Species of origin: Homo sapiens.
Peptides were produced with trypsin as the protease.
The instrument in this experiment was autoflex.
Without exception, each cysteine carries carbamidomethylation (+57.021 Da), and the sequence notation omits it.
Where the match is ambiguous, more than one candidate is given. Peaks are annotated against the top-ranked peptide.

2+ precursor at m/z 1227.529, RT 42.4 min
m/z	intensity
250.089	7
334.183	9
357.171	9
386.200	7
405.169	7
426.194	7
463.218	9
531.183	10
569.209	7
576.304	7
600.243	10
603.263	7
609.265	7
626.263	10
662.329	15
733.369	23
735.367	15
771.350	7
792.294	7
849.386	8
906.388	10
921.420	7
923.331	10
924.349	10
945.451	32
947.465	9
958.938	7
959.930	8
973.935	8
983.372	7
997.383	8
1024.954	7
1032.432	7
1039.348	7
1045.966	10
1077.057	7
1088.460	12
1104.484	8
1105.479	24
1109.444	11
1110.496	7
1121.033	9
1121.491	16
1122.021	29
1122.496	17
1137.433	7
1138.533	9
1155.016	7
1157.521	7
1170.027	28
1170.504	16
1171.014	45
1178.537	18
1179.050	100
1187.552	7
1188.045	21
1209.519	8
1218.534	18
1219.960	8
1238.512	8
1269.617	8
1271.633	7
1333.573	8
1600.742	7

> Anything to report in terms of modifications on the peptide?
Yes: phosphorylation on S6.

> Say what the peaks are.
mz,ion
662.33,y6
733.37,y7
945.45,y9
1105.48,y10
1121.49,y19^2+
1170.03,y20^2+
600.24,b5
923.33,b7
1137.43,b9
1088.46,y10-NH3
958.94,y17-H3PO4^2+
1121.03,y20-H3PO4^2+
1138.53,b10-H3PO4
1109.44,a9
1178.54,parent-H3PO4^2+
1218.53,parent-H2O^2+

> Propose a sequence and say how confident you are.
DPVQCS[Phospho]RDVVICPDASLEDAK
Confidence: secure, 99%